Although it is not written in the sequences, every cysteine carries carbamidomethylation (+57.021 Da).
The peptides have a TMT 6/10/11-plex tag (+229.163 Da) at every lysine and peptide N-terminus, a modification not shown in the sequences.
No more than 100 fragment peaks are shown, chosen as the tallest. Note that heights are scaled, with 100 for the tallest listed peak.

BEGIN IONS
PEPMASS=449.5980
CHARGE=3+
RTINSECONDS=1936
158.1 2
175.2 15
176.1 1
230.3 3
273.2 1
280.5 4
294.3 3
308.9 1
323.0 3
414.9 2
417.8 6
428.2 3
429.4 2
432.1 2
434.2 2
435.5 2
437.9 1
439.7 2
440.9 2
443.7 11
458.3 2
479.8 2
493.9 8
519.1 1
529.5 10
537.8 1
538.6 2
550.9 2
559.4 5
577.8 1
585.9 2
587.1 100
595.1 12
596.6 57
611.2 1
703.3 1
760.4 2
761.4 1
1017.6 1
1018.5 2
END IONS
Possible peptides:
  KGPSSAADR (99%)
Formula: C51[13C]8H101N15[15N]2O18 | Monoisotopic mass: 1345.7720 Da | Error: +0.2 ppm | Matched intensity: 58% | Cleavages seen: 7 of 8 | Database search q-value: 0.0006 | Precursor neutral mass: 1345.772 Da
Peak labels: 175.2 = y1, 760.4 = y8, 294.3 = b1^2, 323.0 = b2^2, 414.9 = b4^2, 458.3 = b5^2, 493.9 = b6^2, 529.5 = b7^2, 587.1 = b8^2, 158.1 = y1-NH3, 559.4 = a1, 443.7 = precursor-H2O^3, 761.4 = y8 13C

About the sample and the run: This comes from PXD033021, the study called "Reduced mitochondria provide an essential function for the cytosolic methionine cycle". Origin (species): Paratrimastix pyriformis. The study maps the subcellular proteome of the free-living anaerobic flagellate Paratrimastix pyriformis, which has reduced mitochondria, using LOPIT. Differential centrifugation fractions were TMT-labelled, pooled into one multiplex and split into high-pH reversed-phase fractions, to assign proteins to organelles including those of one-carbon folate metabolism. Differential centrifugation fractions (9 pellets plus cytosol); SP3 trypsin digestion; TMT10plex labelling; pooled and high-pH reversed-phase fractionated into 8 fractions; nanoLC on 50 cm EASY-Spray column, Orbitrap Fusion SPS-MS3. Sample details: material: cells; tmt channels: differential centrifugation subcellular fractions (LOPIT). Protease used: trypsin. These are CID spectra acquired on Orbitrap Fusion. The fragment scans are low resolution (about ±0.5 m/z).